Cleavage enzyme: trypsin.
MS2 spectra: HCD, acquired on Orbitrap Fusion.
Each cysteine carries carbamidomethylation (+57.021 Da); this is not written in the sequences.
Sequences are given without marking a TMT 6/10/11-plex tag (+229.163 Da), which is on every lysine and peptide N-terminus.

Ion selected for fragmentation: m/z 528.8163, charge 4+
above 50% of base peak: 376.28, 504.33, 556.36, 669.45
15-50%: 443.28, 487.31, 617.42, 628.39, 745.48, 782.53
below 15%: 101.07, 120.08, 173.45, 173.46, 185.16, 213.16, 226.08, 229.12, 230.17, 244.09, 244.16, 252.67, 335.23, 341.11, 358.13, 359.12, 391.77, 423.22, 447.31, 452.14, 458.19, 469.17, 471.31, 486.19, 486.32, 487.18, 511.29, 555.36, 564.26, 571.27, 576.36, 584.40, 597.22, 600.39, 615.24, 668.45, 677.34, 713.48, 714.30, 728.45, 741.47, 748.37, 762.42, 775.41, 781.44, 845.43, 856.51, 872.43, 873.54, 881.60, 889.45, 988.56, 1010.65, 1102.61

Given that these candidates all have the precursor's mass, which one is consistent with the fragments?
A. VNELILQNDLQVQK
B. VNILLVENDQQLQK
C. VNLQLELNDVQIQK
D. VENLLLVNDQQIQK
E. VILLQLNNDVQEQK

B: VNILLVENDQQLQK.

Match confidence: confident
Matched peaks: 376.28 y1+, 504.33 y2+, 252.67 y2++, 617.42 y3+, 745.48 y4+, 873.54 y5+, 988.56 y6+, 1102.61 y7+, 443.28 b2+, 556.36 b3+, 669.45 b4+, 782.53 b5+, 881.60 b6+, 1010.65 b7+, 486.32 y2-H2O+, 487.31 y2-NH3+, 244.16 y2-NH3++, 600.39 y3-NH3+, 728.45 y4-NH3+, 856.51 y5-NH3+, 185.16 int. LV-CO, 213.16 int. LV, 226.08 int. EN-H2O, 229.12 int. VE, 244.09 int. EN, 341.11 int. END-H2O, 358.13 int. NDQ, 359.12 int. END, 458.19 int. VEND, 486.19 int. NDQQ, 487.18 int. ENDQ, 101.07 immonium Q, 230.17 cleaved tag